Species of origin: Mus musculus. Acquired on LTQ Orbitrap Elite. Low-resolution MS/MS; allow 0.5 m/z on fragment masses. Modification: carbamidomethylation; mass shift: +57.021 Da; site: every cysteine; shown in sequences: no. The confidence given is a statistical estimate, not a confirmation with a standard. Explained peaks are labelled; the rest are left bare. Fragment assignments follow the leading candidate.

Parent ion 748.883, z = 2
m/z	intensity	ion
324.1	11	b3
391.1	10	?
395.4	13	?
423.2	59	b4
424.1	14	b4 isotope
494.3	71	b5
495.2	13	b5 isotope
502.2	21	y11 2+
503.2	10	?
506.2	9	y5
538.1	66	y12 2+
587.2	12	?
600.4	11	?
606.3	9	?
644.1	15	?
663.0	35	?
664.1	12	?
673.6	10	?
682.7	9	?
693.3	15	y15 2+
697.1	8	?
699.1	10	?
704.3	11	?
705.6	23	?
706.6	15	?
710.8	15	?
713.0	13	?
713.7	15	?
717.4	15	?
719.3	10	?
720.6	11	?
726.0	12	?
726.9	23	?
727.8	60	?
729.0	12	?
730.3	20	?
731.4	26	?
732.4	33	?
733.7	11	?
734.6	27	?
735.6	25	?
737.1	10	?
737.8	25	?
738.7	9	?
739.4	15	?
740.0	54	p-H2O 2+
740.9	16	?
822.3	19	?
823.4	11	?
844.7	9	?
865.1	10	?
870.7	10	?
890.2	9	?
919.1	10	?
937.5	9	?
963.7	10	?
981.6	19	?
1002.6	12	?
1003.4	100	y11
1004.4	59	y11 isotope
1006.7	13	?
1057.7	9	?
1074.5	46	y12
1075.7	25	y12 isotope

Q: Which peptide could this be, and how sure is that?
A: [Ammonia-loss]-QVLVAPGNAGTACAGK (prob. 0.99)